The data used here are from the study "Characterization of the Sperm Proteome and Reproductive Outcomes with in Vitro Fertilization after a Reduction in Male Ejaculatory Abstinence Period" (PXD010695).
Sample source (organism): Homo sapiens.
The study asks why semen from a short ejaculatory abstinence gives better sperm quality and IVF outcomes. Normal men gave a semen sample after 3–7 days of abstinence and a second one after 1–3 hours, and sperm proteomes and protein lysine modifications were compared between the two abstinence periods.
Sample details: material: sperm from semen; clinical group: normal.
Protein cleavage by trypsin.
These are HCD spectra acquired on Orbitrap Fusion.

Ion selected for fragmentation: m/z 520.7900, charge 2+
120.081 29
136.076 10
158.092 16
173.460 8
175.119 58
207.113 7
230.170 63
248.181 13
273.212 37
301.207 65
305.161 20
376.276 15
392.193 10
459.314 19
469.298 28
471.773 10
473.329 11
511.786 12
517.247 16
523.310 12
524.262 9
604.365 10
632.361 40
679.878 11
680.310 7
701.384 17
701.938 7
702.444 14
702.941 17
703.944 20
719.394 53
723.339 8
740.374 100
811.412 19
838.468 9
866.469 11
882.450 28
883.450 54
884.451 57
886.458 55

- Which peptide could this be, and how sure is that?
    [TMT6plex]-APAYSFR (confident, 99%)

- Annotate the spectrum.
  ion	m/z
y1	175.119
y6	740.374
b1	301.207
b3	469.298
b4	632.361
b5	719.394
b6	866.469
y1-NH3	158.092
y2-NH3	305.161
y3-NH3	392.193
b5-H2O	701.384
a1	273.212
a4	604.365
a6	838.468
parent-H2O++	511.786
immonium F	120.081
immonium Y	136.076
cleaved tag	230.170

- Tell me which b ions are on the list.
  b1, b3, b4, b5 and b6.

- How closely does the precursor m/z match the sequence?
  The calculated m/z equals 520.7900; accordingly, the error equals +0.1 ppm.

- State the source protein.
  Ciliary microtubule associated protein 1A (CIMAP1A, Q96PU9), residues 48 to 54.

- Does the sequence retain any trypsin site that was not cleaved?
  There are none.